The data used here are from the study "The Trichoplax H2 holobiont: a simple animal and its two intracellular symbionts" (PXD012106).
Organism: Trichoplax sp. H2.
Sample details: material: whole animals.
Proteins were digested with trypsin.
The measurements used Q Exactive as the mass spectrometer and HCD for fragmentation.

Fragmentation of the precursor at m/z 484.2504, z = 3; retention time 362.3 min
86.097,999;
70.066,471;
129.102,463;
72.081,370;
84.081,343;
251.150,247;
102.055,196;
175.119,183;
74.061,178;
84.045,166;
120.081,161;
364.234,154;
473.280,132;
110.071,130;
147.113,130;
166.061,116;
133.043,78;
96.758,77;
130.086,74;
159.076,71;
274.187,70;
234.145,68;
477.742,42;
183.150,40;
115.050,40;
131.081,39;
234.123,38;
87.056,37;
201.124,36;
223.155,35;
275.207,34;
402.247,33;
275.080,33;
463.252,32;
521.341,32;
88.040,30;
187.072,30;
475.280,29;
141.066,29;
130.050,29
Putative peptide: C[Carbamidomethyl]NLGGAEDLFVKK
Match probability: 90%
PTMs: carbamidomethylation on C1
Cleavages seen: 5 of 12
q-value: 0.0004
Measured neutral mass: 1449.729 Da
Order not fixed by the main ion series: C1-N2, L3-G5, A6-L9, F10-V11
Fragment ions: 147.113 = y1, 74.061 = y1²⁺, 275.207 = y2, 521.341 = y4, 475.280 = y8²⁺, 275.080 = b2, 129.102 = y1-H2O, 130.086 = y1-NH3, 133.043 = a1, 72.081 = imm. V, 84.045 = imm. E-H2O, 84.081 = imm. K-NH3, 86.097 = imm. L/I, 87.056 = imm. N, 88.040 = imm. D, 102.055 = imm. E, 120.081 = imm. F